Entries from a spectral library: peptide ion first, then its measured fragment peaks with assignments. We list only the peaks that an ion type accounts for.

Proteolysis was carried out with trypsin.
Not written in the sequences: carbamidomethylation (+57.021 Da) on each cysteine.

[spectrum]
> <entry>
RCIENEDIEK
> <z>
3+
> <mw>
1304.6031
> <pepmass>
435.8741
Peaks
1) 858.39, 37.5 = y7-H2O
2) 747.35, 42.2 = y6
3) 633.31, 49.1 = y5
4) 559.26, 45.3 = b4
5) 504.27, 53.2 = y4
6) 430.23, 100.0 = b3
7) 402.22, 23.9 = a3
8) 317.14, 37.8 = b2
9) 258.15, 26.6 = y2-H2O
Reliability: 99%